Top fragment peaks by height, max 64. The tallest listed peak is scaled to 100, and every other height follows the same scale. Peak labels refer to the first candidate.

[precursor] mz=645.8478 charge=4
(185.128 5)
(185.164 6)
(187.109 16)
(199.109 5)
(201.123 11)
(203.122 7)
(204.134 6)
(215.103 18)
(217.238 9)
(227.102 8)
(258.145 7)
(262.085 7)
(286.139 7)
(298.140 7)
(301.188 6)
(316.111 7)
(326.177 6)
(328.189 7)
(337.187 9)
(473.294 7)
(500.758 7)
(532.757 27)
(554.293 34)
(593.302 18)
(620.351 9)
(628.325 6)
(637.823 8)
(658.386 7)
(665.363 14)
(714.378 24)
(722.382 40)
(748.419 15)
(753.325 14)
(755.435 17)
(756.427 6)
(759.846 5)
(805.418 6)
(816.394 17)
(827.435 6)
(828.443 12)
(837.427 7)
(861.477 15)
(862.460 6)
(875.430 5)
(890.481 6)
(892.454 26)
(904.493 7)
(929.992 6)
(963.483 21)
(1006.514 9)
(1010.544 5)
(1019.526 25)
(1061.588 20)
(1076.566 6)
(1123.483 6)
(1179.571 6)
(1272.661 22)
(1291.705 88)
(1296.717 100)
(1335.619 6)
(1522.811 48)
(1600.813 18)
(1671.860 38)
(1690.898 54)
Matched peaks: y4-NH3²⁺ = 187.109, int LSG = 258.145, int DAV = 286.139, int AEP = 298.140, b6²⁺ = 326.177, int VDL = 328.189, int PAPA = 337.187, b5 = 554.293, b7 = 722.382, y19²⁺ = 929.992, y13 = 1296.717, y15 = 1522.811, y17 = 1690.898
First choice: K[+57.0215]AEPAPAPAPAPEPPKADAVDLSGVK 20%; alternatively [+57.0215]-KAEPAPAPAPAPEPPKADAVDLSGVK 15%; alternatively anything else 65%
Localization is not certain.

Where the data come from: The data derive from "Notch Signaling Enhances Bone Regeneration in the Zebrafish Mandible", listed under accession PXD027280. The sample analysed here came from Danio rerio. Homogenized mandible tissue protein (200 µg) digested by FASP with LysC and trypsin, C18 desalted; nanoUPLC 180 min reversed-phase gradient on Q Exactive HF, positive ESI, Top15 data-dependent HCD. Sample conditions: material: regenerating mandible tissue. Peptides were produced with trypsin as the protease. Instrument for these spectra: Q Exactive HF. Charge deconvolution was applied to those fragments whose charge was readable.